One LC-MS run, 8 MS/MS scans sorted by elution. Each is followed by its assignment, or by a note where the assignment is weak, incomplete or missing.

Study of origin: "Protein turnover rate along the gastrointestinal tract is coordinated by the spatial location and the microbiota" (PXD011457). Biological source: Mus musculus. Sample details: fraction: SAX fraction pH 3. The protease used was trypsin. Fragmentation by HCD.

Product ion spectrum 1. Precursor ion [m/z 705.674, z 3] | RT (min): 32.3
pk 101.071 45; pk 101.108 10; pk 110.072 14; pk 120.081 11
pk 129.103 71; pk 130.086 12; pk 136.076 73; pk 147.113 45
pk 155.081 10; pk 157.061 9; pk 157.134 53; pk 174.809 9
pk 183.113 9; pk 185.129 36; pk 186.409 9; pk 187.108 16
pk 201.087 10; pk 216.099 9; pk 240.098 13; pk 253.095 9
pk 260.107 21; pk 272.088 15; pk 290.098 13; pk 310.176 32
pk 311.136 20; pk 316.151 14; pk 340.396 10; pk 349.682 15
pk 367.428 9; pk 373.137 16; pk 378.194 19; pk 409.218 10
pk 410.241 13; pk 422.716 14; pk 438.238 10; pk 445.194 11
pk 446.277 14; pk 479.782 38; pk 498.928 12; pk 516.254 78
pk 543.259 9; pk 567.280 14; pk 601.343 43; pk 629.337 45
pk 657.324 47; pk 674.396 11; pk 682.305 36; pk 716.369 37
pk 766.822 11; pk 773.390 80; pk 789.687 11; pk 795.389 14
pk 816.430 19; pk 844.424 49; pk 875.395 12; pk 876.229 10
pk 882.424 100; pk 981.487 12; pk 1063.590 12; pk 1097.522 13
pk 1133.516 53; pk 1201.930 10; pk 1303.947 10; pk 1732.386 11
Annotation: 147.113 = y1 +K, 310.176 = y2 +Y, 438.238 = y3 +Q, 567.280 = y4 +E, 682.305 = y5 +D, 795.389 = y6 +L, 882.424 = y7 +S, 981.487 = y8 +V, 516.254 = b5, 629.337 = b6 +I, 716.369 = b7 +S, 773.390 = b8 +G, 844.424 = b9 +A, 422.716 = b9^2, 1133.516 = b12 +SSD, 129.103 = y1-H2O, 130.086 = y1-NH3, 349.682 = b7-H2O^2, 378.194 = b8-H2O^2, 601.343 = a6, 816.430 = a9, 187.108 = VS internal, 216.099 = SGA internal, 272.088 = SSD-H2O internal, 290.098 = SSD internal, 316.151 = SLD internal, 373.137 = DEQ internal, 445.194 = SLDE internal, 101.071 = Imm-Q, 101.108 = Imm-K, 136.076 = Imm-Y
Sequences that fit:
1. RTGSNISGASSDVSLDEQYK with an M+1 precursor | 99%
Calculated mass: 2112.9924 Da | Species: Mus musculus

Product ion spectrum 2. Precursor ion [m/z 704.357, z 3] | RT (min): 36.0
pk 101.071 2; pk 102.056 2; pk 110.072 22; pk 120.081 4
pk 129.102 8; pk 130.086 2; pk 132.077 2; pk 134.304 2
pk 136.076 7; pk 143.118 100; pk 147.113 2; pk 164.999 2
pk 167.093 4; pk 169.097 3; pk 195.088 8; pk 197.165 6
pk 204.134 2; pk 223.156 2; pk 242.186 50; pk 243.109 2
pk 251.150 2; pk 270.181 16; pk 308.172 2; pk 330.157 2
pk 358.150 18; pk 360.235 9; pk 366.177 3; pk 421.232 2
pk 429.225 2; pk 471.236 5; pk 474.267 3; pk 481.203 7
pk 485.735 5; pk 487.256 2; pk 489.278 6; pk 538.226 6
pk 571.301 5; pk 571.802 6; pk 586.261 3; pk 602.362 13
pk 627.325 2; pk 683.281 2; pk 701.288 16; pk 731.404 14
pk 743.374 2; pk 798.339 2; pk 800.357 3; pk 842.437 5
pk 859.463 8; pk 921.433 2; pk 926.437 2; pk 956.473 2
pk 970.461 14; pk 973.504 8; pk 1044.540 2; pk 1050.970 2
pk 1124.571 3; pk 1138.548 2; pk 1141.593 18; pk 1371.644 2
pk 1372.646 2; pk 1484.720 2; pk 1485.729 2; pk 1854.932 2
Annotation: 147.113 = y1 +K, 204.134 = y2 +G, 360.235 = y3 +R, 489.278 = y4 +E, 602.362 = y5 +I, 731.404 = y6 +E, 859.463 = y7 +Q, 973.504 = y8 +N, 487.256 = y8^2, 1044.540 = y9 +A, 1141.593 = y10 +P, 571.301 = y10^2, 1371.644 = y12 +DD, 1484.720 = y13 +L, 921.433 = y16^2 +YGH, 270.181 = b2 +(+57.02)-IV, 627.325 = b5 +YGH, 970.461 = b8 +LDD, 485.735 = b8^2, 1138.548 = b10 +PA, 129.102 = y1-H2O, 130.086 = y1-NH3, 842.437 = y7-NH3, 421.232 = y7-H2O^2, 956.473 = y8-NH3, 1124.571 = y10-NH3, 143.118 = a1, 242.186 = a2, 167.093 = GH-CO internal, 169.097 = PA internal, 195.088 = GH internal, 223.156 = HL-CO internal, 243.109 = NQ internal, 251.150 = HL internal, 308.172 = GHL internal, 358.150 = YGH internal, 366.177 = HLD internal, 471.236 = YGHL internal, 481.203 = HLDD internal, 101.071 = Imm-Q, 102.056 = Imm-E, 110.072 = Imm-H, 136.076 = Imm-Y, 571.802 = y10^2 iso1, 1372.646 = y12 iso1, 1485.729 = y13 iso1
Sequences that fit:
1. (+57.02)-IVYGHLDDPANQEIERGK | 70%
2. none of these | 30%

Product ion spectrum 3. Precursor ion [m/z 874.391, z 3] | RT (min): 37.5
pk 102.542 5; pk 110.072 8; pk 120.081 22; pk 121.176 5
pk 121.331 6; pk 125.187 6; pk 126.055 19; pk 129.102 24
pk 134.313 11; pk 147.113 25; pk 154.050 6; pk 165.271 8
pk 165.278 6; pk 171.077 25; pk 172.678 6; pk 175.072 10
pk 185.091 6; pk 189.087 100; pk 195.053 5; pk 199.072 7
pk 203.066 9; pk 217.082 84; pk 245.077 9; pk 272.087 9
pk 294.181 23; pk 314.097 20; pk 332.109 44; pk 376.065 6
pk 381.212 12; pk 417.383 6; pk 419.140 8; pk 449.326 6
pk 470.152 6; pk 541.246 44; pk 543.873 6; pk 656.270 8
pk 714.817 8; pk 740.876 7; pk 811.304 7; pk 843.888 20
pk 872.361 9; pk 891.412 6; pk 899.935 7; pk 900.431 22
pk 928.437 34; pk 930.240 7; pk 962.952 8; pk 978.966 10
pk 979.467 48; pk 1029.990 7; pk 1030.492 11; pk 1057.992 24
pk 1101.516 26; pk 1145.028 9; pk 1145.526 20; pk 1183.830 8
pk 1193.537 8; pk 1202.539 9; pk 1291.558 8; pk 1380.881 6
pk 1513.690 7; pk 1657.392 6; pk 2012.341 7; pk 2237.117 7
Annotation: 147.113 = y1 +K, 294.181 = y2 +F, 381.212 = y3 +S, 541.246 = y4 +C(+57.02), 656.270 = y5 +D, 1291.558 = y10, 714.817 = y11^2 +H, 899.935 = y15^2, 928.437 = y16^2 +G, 978.966 = y17^2 +T, 1057.992 = y19^2 +GT, 1101.516 = y20^2 +S, 1145.028 = y21^2 +S, 1202.539 = y22^2 +D, 217.082 = b2 +SE, 332.109 = b3 +D, 419.140 = b4 +S, 129.102 = y1-H2O, 891.412 = y15-NH3^2, 1193.537 = y22-H2O^2, 199.072 = b2-H2O, 314.097 = b3-H2O, 189.087 = a2, 175.072 = SS internal, 203.066 = DS internal, 245.077 = ED internal, 110.072 = Imm-H, 120.081 = Imm-F, 900.431 = y15^2 iso1, 979.467 = y17^2 iso1, 1145.526 = y21^2 iso1
Sequences that fit:
1. SEDSSGTTGLSGLHRTYSQDC(+57.02)SFK with an M+1 precursor | 99%
Calculated mass: 2619.1507 Da | Species: Mus musculus

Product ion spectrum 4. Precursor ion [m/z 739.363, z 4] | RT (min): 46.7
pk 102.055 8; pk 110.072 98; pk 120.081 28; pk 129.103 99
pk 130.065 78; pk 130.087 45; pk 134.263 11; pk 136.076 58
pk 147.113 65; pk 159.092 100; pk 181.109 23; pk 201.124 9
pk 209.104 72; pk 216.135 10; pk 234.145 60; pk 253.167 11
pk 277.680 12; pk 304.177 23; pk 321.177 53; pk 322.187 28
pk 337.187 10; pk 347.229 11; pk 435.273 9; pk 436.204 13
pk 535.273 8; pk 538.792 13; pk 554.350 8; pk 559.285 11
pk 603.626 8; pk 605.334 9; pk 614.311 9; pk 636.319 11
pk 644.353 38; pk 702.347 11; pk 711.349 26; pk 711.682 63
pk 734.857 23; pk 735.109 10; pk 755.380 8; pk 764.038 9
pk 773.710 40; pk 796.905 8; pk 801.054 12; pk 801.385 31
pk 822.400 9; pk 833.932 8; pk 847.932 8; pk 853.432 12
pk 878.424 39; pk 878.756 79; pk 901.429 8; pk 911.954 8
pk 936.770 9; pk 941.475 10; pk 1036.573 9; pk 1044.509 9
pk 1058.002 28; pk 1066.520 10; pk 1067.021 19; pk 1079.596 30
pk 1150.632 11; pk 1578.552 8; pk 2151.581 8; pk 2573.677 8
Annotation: 147.113 = y1 +K, 234.145 = y2 +S, 321.177 = y3 +S, 436.204 = y4 +D, 535.273 = y5 +V, 636.319 = y6 +T, 822.400 = y7 +W, 554.350 = b4, 277.680 = b4^2, 1066.520 = b17^2, 711.349 = b17^3, 878.424 = b21^3, 129.103 = y1-H2O, 130.087 = y1-NH3, 216.135 = y2-H2O, 253.167 = b2-NH3, 796.905 = b13-NH3^2, 911.954 = b15-NH3^2, 1058.002 = b17-NH3^2, 734.857 = precursor-NH3^4, 201.124 = TV internal, 102.055 = Imm-E, 110.072 = Imm-H, 136.076 = Imm-Y, 159.092 = Imm-W, 711.682 = b17^3 iso1, 735.109 = precursor-NH3^4 iso1, 878.756 = b21^3 iso1, 1067.021 = b17^2 iso1
Sequences that fit:
1. LRQRPYGSHRETQTEYEWTVDSSK with an M+1 precursor | 90%
Calculated mass: 2952.4114 Da | Species: Mus musculus

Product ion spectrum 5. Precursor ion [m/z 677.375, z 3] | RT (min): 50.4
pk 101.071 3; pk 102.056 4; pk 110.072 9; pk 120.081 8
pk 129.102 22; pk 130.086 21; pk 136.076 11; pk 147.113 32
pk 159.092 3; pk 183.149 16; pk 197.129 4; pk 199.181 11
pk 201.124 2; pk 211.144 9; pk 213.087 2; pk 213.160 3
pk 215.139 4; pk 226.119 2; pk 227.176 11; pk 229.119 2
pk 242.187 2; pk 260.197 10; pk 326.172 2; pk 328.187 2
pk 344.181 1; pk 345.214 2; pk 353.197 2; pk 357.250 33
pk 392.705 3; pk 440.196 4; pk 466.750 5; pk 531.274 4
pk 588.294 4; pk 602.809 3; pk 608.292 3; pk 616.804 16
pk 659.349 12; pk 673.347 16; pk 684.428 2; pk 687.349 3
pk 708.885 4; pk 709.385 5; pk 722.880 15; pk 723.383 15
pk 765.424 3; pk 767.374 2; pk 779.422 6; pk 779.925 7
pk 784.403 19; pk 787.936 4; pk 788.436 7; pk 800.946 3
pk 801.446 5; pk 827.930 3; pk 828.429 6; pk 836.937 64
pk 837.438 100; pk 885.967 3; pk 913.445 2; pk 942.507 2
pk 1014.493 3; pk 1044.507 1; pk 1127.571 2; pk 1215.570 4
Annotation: 147.113 = y1 +K, 260.197 = y2 +L, 357.250 = y3 +P, 684.428 = y6 +VLD, 466.750 = b7^2, 531.274 = b8^2 +E, 588.294 = b9^2 +N, 616.804 = b10^2 +G, 673.347 = b11^2 +I, 722.880 = b12^2 +V, 779.422 = b13^2 +L, 836.937 = b14^2 +D, 129.102 = y1-H2O, 130.086 = y1-NH3, 242.187 = y2-H2O, 344.181 = b5-NH3^2, 1044.507 = b8-NH3, 1215.570 = b10-NH3, 608.292 = b10-NH3^2, 827.930 = b14-H2O^2, 828.429 = b14-NH3^2, 183.149 = PL-CO internal, 201.124 = EV-CO internal, 211.144 = PL internal, 213.087 = DP internal, 213.160 = IV internal, 229.119 = EV internal, 326.172 = LDP internal, 328.187 = VLD internal, 102.056 = Imm-E, 136.076 = Imm-Y, 723.383 = b12^2 iso1, 779.925 = b13^2 iso1, 837.438 = b14^2 iso1
Sequences that fit:
1. VYRREVEENGIVLDPLK with an M+1 precursor | 99%
Calculated mass: 2028.1004 Da | Species: Mus musculus

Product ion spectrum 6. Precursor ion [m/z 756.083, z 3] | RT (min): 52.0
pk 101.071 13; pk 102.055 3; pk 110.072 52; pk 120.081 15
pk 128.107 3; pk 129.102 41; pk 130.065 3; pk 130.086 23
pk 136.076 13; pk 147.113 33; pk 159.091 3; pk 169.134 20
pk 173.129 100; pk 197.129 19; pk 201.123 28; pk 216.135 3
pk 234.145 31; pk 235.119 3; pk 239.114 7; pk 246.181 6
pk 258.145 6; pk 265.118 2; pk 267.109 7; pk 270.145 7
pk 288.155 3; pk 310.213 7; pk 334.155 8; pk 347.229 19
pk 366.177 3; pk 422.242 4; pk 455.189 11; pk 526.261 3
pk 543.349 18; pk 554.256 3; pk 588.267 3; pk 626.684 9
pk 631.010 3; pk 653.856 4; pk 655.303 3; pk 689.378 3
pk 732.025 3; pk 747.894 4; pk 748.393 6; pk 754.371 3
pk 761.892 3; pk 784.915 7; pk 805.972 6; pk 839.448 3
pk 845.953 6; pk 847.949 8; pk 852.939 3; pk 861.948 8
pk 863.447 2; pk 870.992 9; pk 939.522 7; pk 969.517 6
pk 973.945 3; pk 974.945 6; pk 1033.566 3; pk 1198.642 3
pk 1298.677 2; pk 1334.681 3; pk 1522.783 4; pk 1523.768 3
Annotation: 147.113 = y1 +K, 234.145 = y2 +S, 347.229 = y3 +L, 543.349 = y5 +PV, 805.972 = y14^2, 201.123 = b2 +TV, 288.155 = b3 +S, 526.261 = b5 +TH, 655.303 = b6 +E, 754.371 = b7 +V, 1298.677 = b11, 861.948 = b15^2, 129.102 = y1-H2O, 130.086 = y1-NH3, 216.135 = y2-H2O, 270.145 = b3-H2O, 852.939 = b15-H2O^2, 173.129 = a2, 169.134 = PV-CO internal, 197.129 = PV internal, 235.119 = HP internal, 239.114 = TH internal, 267.109 = HE internal, 310.213 = PVL internal, 366.177 = HEV internal, 455.189 = STHE internal, 101.071 = Imm-Q, 102.055 = Imm-E, 110.072 = Imm-H, 120.081 = Imm-F
Sequences that fit:
1. TVSTHEVFLQRLSSHPVLSK with an M+1 precursor | 99%
Calculated mass: 2264.2277 Da | Species: Mus musculus

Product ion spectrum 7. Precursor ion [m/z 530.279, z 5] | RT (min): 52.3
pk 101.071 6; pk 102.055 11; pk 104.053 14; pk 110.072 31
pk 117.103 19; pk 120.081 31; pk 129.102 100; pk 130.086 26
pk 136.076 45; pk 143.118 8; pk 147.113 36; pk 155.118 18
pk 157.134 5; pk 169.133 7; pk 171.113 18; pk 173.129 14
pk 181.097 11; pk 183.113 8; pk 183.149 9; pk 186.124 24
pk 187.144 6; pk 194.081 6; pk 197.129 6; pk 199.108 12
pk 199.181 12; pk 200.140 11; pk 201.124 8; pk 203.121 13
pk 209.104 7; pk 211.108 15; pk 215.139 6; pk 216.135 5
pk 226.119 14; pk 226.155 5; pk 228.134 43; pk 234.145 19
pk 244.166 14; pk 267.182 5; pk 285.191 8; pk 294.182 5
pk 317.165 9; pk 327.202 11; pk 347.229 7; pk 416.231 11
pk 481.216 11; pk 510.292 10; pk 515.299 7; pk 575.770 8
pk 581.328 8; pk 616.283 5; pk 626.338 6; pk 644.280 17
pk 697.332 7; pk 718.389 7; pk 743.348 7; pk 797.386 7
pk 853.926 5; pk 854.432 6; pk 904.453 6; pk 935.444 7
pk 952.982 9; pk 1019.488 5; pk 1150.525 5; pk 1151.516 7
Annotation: 147.113 = y1 +K, 234.145 = y2 +S, 347.229 = y3 +L, 510.292 = y4 +Y, 581.328 = y5 +A, 718.389 = y6 +H, 935.444 = y8 +GC(+57.02), 1151.516 = y10 +TD, 697.332 = y12^2 +NK, 797.386 = y14^2 +SI, 853.926 = y15^2 +I, 904.453 = y16^2 +T, 952.982 = y17^2 +P, 228.134 = b2 +VQ, 327.202 = b3 +V, 129.102 = y1-H2O, 130.086 = y1-NH3, 216.135 = y2-H2O, 211.108 = b2-NH3, 626.338 = b6-NH3, 200.140 = a2, 169.133 = VP-CO internal, 171.113 = PT-CO internal, 173.129 = IS-CO internal, 181.097 = PT-H2O internal, 183.113 = IS-H2O internal, 186.124 = GK internal, 187.144 = TI-CO internal, 197.129 = VP internal, 199.108 = PT internal, 201.124 = IS internal, 209.104 = HA internal, 215.139 = TI internal, 285.191 = GKV internal, 317.165 = MGK internal, 416.231 = VMGK internal, 101.071 = Imm-Q, 104.053 = Imm-M, 110.072 = Imm-H, 136.076 = Imm-Y, 854.432 = y15^2 iso1
Sequences that fit:
1. VQVMGKVPTISINKTDGC(+57.02)HAYLSK with an M+1 precursor | 90%
Calculated mass: 2645.3669 Da | Species: Mus musculus

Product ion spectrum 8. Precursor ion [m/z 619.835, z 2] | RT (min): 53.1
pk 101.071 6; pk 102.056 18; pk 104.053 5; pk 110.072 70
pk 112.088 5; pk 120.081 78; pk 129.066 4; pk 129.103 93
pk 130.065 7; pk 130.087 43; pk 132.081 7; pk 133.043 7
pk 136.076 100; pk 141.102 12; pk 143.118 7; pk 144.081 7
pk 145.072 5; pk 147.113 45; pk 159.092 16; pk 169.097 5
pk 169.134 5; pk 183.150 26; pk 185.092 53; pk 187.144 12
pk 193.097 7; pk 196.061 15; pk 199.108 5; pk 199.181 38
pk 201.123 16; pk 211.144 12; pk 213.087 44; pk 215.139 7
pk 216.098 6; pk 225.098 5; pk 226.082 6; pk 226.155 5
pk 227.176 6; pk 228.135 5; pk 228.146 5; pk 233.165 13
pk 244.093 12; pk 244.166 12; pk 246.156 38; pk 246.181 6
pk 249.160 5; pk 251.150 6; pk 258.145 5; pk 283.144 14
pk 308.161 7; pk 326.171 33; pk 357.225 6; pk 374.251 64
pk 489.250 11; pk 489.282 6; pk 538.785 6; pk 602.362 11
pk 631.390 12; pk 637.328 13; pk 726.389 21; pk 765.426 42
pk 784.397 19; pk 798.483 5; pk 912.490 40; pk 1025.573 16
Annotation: 147.113 = y1 +K, 374.251 = y3 +AR, 489.282 = y4 +D, 602.362 = y5 +L, 765.426 = y6 +Y, 912.490 = y7 +F, 1025.573 = y8 +L, 213.087 = b2 +DP, 326.171 = b3 +L, 129.103 = y1-H2O, 130.087 = y1-NH3, 357.225 = y3-NH3, 308.161 = b3-H2O, 185.092 = a2, 183.150 = PL-CO internal, 211.144 = PL internal, 228.146 = AR internal, 112.088 = Imm-R-NH3, 120.081 = Imm-F, 136.076 = Imm-Y
Sequences that fit:
1. DPLFYLDARK with an M+1 precursor | 99%
Calculated mass: 1236.6503 Da | Species: Mus musculus